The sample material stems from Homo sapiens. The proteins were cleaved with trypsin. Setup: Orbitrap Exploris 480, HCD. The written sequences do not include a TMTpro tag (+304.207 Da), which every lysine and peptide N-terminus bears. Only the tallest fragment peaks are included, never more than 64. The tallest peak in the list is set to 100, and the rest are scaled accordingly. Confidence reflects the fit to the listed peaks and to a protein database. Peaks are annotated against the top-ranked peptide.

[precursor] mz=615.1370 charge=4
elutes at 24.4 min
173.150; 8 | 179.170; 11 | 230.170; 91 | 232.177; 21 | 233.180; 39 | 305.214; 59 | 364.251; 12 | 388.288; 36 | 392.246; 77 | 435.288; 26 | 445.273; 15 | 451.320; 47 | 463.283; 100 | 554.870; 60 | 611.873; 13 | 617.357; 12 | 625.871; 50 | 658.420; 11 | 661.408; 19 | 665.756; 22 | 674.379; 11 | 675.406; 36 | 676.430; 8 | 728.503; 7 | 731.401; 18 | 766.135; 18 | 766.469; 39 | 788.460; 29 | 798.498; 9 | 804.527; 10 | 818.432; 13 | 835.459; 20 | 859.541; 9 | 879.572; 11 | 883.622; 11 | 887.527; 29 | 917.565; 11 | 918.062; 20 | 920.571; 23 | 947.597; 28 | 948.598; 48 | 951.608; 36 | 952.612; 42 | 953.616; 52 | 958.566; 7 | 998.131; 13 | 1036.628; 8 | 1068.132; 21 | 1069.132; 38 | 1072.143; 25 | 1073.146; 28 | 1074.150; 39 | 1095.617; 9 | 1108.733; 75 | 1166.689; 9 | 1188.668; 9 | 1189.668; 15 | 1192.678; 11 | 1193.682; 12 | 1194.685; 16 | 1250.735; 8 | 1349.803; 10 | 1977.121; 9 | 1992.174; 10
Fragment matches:
mz,ion
305.214,intact tag
364.251,a1
392.246,b1
435.288,a2
445.273,b2-H2O
451.320,y1
463.283,b2
554.870,y4++
617.357,b4
625.871,b8++
658.420,internal-PQK
665.756,y11+++
674.379,b5
675.406,b9++
676.430,internal-GSKV
731.401,b6
788.460,internal-PGGGSK
818.432,b7
883.622,y2
998.131,y11++
1108.733,y4
1250.735,b8
1349.803,b9
Proposed peptide: SAPGGGSKVPQKK (0.99)
Precursor mass error: -1.3 ppm | Intensity explained: 44% | Bonds covered: 10 of 12 | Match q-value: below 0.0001 | Protein match: Nucleophosmin (NPM1, P06748) | Protein positions: 143-155 | Species: Homo sapiens | Observed mass: 2456.519 Da